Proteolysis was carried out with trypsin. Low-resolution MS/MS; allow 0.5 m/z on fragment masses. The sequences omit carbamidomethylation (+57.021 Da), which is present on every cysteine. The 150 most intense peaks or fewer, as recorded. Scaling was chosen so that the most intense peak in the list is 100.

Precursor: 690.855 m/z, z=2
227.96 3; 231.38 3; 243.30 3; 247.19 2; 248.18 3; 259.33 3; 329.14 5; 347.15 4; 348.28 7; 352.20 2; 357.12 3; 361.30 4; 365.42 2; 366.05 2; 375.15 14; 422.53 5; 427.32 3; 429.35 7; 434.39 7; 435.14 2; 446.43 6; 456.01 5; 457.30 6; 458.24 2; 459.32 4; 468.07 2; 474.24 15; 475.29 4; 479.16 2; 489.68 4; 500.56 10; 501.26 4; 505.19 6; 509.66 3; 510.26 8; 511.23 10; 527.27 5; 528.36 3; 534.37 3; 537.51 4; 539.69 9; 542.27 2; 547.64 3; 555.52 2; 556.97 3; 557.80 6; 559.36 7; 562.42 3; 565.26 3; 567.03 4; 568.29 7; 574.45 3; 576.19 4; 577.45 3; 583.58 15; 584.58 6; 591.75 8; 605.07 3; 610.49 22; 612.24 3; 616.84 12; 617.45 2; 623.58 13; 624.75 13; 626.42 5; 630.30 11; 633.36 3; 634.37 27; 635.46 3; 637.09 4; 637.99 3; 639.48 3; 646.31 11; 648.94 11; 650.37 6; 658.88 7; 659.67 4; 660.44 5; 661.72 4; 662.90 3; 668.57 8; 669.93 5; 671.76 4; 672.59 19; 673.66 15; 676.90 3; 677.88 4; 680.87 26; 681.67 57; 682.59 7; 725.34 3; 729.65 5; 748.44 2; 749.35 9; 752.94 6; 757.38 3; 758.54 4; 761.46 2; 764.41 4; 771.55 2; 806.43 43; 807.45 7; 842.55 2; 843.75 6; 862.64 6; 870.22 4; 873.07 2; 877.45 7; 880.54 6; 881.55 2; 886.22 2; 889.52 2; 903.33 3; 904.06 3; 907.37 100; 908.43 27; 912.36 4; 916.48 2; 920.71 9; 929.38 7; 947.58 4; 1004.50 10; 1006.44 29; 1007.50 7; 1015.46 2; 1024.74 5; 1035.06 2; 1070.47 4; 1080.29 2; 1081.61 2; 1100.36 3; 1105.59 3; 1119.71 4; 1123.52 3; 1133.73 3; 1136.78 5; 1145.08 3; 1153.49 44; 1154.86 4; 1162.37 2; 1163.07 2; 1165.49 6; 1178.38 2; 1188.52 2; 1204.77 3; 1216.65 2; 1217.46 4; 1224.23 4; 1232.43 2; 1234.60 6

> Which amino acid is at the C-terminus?
Lysine [K].

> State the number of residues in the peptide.
13 amino acid residues.

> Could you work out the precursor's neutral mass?
Neutral mass = 2 × (m/z − 1.00728) = 1379.695 Da.

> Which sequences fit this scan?
INFVTGDEASVTK
Confidence: 99%

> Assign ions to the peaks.
mz,ion
248.18,y2
505.19,y5
749.35,y7
806.43,y8
907.37,y9
1006.44,y10
1153.49,y11
375.15,b3
474.24,b4
1234.60,b12
329.14,y3-18
357.12,b3-18
457.30,b4-17
929.38,b9-18
1216.65,b12-18
634.37,y6 or y12^2+
681.67,p-18^2+
458.24,b4-17 isotope
475.29,b4 isotope
807.45,y8 isotope
908.43,y9 isotope
1007.50,y10 isotope